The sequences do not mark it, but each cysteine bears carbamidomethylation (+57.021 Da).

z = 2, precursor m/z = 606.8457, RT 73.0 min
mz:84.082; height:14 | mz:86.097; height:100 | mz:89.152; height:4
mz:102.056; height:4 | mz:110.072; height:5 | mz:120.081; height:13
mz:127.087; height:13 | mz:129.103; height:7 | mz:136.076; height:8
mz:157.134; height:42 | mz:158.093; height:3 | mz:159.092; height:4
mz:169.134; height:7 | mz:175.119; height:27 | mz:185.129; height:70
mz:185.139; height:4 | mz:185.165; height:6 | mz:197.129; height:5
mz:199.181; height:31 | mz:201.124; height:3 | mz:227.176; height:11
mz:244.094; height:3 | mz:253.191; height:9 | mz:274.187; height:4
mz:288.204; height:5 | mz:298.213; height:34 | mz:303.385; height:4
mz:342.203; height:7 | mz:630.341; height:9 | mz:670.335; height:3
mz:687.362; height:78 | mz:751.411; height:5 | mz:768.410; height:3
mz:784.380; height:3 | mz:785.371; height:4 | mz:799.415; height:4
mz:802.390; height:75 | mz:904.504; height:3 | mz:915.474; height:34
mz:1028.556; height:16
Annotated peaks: 175.119 = y1 +R; 288.204 = y2 +L; 630.341 = y5 +PNM; 687.362 = y6 +G; 802.390 = y7 +D; 915.474 = y8 +I; 1028.556 = y9 +L; 185.129 = b2 +AL; 298.213 = b3 +L; 158.093 = y1-NH3; 670.335 = y6-NH3; 784.380 = y7-H2O; 785.371 = y7-NH3; 157.134 = a2; 199.181 = internal LL-CO; 227.176 = internal LL; 342.203 = internal LID; 86.097 = L/I immonium
What it could be:
1. ALLIDGPNMLR (very high)
PTMs: none
Molecular formula: C53H93N15O15S
Theoretical neutral mass: 1211.6696 Da
Matched intensity: 80%
Precursor neutral mass: 1211.677 Da
Order not fixed by the main ion series: A1-L2, P7-M9

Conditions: The origin of the sample is Methanococcus maripaludis. Digest: trypsin. Which instrument and fragmentation? Q Exactive and HCD.